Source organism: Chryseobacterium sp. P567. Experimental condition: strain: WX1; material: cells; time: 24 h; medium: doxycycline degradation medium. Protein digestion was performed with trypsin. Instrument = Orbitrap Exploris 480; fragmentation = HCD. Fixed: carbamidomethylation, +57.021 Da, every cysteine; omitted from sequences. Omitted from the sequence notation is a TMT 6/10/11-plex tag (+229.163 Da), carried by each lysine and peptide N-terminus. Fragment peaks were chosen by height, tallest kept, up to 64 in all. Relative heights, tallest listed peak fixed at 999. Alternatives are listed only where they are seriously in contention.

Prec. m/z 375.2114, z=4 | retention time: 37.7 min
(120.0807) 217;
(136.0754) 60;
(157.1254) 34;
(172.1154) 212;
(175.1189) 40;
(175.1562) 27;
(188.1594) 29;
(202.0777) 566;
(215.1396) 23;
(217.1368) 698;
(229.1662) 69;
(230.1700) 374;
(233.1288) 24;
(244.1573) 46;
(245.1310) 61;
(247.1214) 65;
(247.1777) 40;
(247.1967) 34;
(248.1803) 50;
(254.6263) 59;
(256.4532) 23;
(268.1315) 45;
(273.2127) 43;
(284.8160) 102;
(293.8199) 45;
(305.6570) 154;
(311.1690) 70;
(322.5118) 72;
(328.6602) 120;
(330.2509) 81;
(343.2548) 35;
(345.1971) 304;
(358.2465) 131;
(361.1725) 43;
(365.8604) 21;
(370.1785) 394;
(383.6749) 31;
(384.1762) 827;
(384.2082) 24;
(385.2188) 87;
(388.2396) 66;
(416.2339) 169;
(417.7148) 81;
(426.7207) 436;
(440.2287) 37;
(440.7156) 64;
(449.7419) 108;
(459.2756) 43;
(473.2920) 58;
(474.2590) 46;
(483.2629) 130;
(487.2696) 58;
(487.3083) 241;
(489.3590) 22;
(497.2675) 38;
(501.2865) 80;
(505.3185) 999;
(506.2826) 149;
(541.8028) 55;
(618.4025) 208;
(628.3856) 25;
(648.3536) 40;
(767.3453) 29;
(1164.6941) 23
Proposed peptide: DAALEILEK with a calcium ion in place of two protons (+37.947 Da); the site is not settled
P(correct): 90%
Runners-up: nothing close
Precursor neutral mass: 1496.816 Da
Fragment ions:
230.1700,cleaved tag
244.1573,y2-H2O^2
345.1971,b1
388.2396,a2
416.2339,b2
449.7419,y5^2
459.2756,a3
487.2696,b3
487.3083,y2-H2O
505.3185,y2
506.2826,y6^2
541.8028,y7^2
618.4025,y3
767.3453,b5